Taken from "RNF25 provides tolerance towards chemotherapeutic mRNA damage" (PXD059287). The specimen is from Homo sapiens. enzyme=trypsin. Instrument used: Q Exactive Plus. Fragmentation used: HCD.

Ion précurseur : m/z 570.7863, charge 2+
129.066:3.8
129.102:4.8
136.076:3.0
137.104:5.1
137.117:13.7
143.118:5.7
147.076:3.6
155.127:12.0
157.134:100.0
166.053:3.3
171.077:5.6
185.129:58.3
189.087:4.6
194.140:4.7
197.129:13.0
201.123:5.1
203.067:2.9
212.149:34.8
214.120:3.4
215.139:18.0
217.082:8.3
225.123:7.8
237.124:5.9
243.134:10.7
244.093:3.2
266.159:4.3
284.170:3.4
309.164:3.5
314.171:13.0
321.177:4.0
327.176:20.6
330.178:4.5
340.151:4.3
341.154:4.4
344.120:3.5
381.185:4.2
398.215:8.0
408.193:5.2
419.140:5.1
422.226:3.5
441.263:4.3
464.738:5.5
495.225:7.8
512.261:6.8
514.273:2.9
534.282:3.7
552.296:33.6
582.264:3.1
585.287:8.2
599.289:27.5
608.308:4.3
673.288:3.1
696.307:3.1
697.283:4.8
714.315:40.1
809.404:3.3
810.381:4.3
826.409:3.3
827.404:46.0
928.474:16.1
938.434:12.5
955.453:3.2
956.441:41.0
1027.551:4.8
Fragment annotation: y1 +K[Label:13C(6)15N(2)] = 155.127 | y2 +E = 284.170 | y3 +N = 398.215 | y4 +N = 512.261 | y5 +S = 599.289 | y6 +D = 714.315 | y7 +L = 827.404 | y8 +E = 956.441 | b2 +AL = 185.129 | b3 +E = 314.171 | y1-H2O = 137.117 | y2-H2O = 266.159 | y3-NH3 = 381.185 | y4-NH3 = 495.225 | y5-NH3 = 582.264 | y6-H2O = 696.307 | y6-NH3 = 697.283 | y8-H2O = 938.434 | a2 = 157.134 | internal DS = 203.067 | internal LE-CO = 215.139 | internal LE-H2O = 225.123 | internal LE = 243.134 | internal NE = 244.093
Top hit: ALELDSNNEK[Label:13C(6)15N(2)]
Assignment confidence: 0.99
Theoretical neutral mass: 1139.5550 Da
Precursor mass error: +2.7 ppm
Cleavages seen: 8 of 9
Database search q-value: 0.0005
Protein's organism: Homo sapiens
Precursor neutral mass: 1139.558 Da